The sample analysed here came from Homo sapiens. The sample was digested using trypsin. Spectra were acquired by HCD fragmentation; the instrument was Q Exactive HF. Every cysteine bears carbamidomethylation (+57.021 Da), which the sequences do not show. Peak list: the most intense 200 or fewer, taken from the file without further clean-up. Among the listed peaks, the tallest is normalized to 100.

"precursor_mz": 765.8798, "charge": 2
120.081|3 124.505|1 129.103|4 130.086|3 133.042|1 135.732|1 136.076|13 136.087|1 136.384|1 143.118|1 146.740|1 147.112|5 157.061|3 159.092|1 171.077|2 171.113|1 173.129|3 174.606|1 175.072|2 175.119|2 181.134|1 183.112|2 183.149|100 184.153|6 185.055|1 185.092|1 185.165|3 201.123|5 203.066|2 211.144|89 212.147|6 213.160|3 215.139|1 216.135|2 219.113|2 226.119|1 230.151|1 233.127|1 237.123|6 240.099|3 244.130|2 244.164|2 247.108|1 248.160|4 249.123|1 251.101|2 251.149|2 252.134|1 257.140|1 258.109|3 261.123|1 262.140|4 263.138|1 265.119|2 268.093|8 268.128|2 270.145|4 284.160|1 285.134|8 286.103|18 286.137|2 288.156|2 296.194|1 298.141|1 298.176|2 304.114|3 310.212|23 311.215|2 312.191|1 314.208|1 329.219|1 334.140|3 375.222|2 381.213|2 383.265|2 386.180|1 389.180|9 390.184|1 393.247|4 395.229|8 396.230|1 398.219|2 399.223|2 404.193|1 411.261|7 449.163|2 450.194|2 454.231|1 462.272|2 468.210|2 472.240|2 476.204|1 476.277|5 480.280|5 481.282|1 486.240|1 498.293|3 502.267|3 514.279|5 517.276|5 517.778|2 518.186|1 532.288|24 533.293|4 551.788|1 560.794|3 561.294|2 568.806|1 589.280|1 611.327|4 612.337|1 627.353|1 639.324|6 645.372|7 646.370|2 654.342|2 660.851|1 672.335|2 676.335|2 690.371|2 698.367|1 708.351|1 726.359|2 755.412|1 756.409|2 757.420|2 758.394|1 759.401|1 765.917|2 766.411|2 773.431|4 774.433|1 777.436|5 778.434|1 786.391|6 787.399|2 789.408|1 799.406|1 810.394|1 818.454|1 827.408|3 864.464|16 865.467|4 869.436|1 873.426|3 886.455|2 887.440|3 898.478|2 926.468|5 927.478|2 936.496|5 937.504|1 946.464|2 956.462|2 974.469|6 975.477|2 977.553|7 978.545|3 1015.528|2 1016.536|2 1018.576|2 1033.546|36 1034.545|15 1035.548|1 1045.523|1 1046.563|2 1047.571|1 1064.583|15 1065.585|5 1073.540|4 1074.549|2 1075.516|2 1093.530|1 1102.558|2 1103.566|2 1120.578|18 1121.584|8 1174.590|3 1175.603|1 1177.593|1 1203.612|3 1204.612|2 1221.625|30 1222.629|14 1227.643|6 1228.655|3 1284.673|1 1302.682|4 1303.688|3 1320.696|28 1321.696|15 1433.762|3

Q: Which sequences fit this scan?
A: DSTYSLSSTLTLS[Formyl]K
ID confidence: 0.90

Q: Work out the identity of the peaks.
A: 147.112 [y1], 262.140 [y2], 375.222 [y3], 476.277 [y4], 777.436 [y7], 864.464 [y8], 977.553 [y9], 1064.583 [y10], 1227.643 [y11], 203.066 [b2], 304.114 [b3], 129.103 [y1-H2O], 130.086 [y1-NH3], 244.130 [y2-H2O], 480.280 [y9-H2O 2+], 1046.563 [y10-H2O], 185.055 [b2-H2O], 286.103 [b3-H2O], 449.163 [b4-H2O], 175.072 [a2], 136.076 [Y immonium], 778.434 [y7 isotope], 865.467 [y8 isotope], 1047.571 [y10-H2O isotope], 1065.585 [y10 isotope], 1228.655 [y11 isotope]

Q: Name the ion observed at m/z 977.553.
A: m/z 977.553, ion y9, the last 9 residues (LSSTLTLSK), charge 1+.